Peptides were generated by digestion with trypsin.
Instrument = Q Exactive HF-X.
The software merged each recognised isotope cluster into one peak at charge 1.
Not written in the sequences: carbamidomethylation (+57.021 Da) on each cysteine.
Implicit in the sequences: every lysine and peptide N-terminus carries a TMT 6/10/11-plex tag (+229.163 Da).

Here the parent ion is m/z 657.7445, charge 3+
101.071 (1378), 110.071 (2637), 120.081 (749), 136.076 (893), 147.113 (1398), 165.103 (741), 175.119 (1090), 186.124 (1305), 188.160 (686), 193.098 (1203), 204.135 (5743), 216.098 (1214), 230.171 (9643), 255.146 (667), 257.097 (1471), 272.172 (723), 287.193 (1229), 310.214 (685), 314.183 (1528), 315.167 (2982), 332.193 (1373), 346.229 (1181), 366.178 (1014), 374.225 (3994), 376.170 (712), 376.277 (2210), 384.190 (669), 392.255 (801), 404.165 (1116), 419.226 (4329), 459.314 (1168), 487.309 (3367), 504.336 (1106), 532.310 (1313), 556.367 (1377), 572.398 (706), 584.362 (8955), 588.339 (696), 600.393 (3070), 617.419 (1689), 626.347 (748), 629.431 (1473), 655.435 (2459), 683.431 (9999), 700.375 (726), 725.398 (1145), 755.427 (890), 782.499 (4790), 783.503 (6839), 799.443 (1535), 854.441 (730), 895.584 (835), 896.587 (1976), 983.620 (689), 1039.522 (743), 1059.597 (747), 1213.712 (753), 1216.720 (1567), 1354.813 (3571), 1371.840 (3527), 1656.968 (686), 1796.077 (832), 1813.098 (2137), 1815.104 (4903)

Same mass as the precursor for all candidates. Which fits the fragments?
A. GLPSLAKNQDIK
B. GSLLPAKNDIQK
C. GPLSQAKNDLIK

GSLLPAKNDIQK, listed as B.

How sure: 99%
Fragment matches:
230.171: cleaved tag
374.225: b(2)
1354.813: b(9)
1371.840: y(8)
487.309: b(3)
600.393: b(4)
376.277: y(1)
617.419: y(3)
101.071: imm Q
287.193: b(1)
346.229: a(2)
459.314: a(3)
504.336: y(2)
572.398: a(4)